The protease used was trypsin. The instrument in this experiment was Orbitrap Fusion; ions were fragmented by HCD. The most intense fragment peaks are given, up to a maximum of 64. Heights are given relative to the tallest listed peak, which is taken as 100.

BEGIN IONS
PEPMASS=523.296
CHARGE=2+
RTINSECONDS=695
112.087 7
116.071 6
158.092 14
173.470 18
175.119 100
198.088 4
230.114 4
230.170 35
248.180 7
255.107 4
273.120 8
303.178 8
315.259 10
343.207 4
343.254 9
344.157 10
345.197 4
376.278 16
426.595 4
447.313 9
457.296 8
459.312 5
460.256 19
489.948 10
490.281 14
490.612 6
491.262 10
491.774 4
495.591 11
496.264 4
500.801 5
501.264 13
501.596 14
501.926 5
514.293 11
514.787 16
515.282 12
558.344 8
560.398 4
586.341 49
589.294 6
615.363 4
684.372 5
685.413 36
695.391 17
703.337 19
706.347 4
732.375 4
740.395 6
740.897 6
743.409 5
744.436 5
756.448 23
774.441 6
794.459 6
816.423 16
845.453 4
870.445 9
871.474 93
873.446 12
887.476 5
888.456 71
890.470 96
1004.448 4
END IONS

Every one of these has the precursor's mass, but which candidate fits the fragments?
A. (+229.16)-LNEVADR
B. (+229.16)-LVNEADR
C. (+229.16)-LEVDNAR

Option: A; peptide: (+229.16)-LNEVADR. Count of matched b and y ions: 10 for A, 6 for B and 4 for C.

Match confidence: 99%
Peak assignments:
- R-17 immonium, 112.087
- y1-17, 158.092
- y1, 175.119
- tag ion, 230.170
- y2-17, 273.120
- a1, 315.259
- b1, 343.254
- y3-17, 344.157
- b2, 457.296
- y4, 460.256
- precursor-18^2, 514.293
- precursor-17^2, 514.787
- a3, 558.344
- b3, 586.341
- y5, 589.294
- b4, 685.413
- y6, 703.337
- b5, 756.448
- b6, 871.474